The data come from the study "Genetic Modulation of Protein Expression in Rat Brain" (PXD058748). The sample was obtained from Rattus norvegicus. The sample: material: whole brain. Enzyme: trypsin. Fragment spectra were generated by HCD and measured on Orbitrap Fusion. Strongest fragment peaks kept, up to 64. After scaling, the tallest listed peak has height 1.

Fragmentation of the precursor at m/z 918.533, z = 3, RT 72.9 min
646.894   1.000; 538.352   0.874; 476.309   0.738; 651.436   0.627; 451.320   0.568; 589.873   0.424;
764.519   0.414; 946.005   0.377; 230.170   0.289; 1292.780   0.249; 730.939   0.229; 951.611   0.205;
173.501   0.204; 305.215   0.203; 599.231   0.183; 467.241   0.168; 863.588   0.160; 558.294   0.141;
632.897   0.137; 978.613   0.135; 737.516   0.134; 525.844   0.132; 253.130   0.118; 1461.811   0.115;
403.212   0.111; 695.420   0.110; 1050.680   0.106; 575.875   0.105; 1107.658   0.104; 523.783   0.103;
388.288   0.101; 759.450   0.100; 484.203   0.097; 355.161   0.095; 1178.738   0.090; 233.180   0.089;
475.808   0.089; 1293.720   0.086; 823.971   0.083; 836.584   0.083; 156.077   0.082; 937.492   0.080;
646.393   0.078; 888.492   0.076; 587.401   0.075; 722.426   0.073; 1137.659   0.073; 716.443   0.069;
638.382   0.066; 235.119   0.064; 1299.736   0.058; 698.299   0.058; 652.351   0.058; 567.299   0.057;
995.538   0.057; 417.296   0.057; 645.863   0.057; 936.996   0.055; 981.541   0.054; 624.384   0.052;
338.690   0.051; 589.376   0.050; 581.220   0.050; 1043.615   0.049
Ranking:
* [TMTpro]-K[TMTpro]VDVQNPAGEEDVLLSK[TMTpro]	99%
Modifications: a TMTpro tag on the N-terminus, a TMTpro tag on K1 and a TMTpro tag on K17 | Formula: C103[13C]21H208N24[15N]6O38 | Cleavages seen: 16 of 16 | Observed mass: 2752.577 Da
Interpreted peaks: 305.215 cleaved tag, 355.161 internal PAGE, 451.320 y1, 476.309 b3 2+, 484.203 internal PAGEE, 525.844 b4 2+, 538.352 y2, 589.873 b5 2+, 599.231 internal PAGEED, 638.382 b6-NH3 2+, 646.894 b6 2+, 651.436 y3, 695.420 b7 2+, 722.426 b8-NH3 2+, 730.939 b8 2+, 737.516 b1, 759.450 b9 2+, 764.519 y4, 823.971 b10 2+, 836.584 b2, 863.588 y5, 888.492 b11 2+, 936.996 b12-H2O 2+, 937.492 b12-NH3 2+, 946.005 b12 2+, 951.611 b3, 978.613 y6, 995.538 b13 2+, 1050.680 b4, 1107.658 y7, 1178.738 b5, 1292.780 b6, 1293.720 y9, 1461.811 y11